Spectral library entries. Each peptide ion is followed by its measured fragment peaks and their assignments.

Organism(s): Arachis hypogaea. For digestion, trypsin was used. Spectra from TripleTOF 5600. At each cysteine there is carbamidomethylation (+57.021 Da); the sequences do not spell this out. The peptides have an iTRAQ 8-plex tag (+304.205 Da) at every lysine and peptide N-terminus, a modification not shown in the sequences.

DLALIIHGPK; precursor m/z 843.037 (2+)
1) 143.099 3
2) 145.107 3
3) 201.178 8
4) 203.179 3
5) 219.188 5
6) 221.191 4
7) 305.207 3
8) 321.206 2
9) 420.234 14 b1
10) 451.317 5 y1
11) 524.269 3
12) 533.319 4 b2
13) 548.354 4
14) 548.386 4
15) 604.328 3
16) 604.362 8 b3
17) 605.390 15 y3
18) 689.442 3
19) 717.431 6
20) 717.458 8 b4
21) 742.447 8 y4
22) 742.471 2
23) 802.549 3
24) 830.502 4
25) 830.535 10 b5
26) 943.610 5 b6
27) 943.642 5
28) 1080.665 3 b7
29) 1080.705 3
30) 1137.726 3
31) 1152.758 2 y8
32) 1265.882 3
33) 1380.869 8
34) 1380.914 3
35) 1381.837 3
36) 1466.868 3
37) 1466.900 4
38) 1683.947 6
39) 1685.054 100 precursor
40) 1685.913 4
Reliability: almost certain, 99%

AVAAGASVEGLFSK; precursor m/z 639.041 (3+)
1) 110.066 40
2) 136.075 44
3) 141.098 48
4) 143.100 40
5) 145.102 51
6) 147.106 36
7) 159.091 64
8) 201.110 37
9) 201.178 60
10) 219.192 68
11) 255.085 88
12) 257.091 44
13) 259.090 68
14) 305.212 44 whole tag
15) 317.114 36
16) 318.173 35
17) 323.218 41
18) 376.247 54 b1
19) 392.133 36
20) 392.147 86
21) 404.283 36
22) 418.304 37
23) 434.263 36
24) 440.269 37
25) 451.307 52
26) 451.319 100 y1
27) 451.332 68
28) 460.254 36
29) 475.312 47 b2
30) 508.333 41
31) 533.327 39
32) 538.357 69 y2
33) 546.352 48 b3
34) 566.355 40
35) 645.435 33
36) 672.356 64
37) 673.335 36
38) 685.424 73 y3
39) 785.414 95
40) 832.478 52 b7
Reliability: almost certain, 99%